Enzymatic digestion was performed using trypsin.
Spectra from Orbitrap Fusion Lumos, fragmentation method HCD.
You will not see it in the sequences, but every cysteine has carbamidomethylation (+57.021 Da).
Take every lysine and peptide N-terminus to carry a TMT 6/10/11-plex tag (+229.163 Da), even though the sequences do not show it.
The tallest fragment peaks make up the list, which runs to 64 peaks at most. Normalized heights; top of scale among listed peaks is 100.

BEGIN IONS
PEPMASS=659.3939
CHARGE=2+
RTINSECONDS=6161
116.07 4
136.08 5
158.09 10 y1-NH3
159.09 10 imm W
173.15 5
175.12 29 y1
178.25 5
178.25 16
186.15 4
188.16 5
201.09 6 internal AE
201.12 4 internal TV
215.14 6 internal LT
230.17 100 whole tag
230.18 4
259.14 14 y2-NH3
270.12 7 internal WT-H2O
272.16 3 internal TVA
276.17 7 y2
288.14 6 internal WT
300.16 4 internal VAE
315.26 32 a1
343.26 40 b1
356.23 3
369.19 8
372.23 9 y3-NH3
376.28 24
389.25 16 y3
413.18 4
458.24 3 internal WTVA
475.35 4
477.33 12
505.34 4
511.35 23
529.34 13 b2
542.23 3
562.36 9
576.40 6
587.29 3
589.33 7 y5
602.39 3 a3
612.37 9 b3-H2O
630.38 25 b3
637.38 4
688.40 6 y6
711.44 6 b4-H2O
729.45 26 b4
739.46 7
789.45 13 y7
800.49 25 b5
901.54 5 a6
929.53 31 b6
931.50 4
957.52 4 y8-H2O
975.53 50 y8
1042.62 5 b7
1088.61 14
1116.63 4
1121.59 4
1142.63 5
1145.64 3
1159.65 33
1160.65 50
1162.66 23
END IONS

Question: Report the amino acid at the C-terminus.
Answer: Arginine, written R.

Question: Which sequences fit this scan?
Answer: IWTVAELTR, 99%

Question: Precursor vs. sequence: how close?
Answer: We calculate m/z 659.3900, so the error is +5.9 ppm.

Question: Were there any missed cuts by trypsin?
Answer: No site was missed.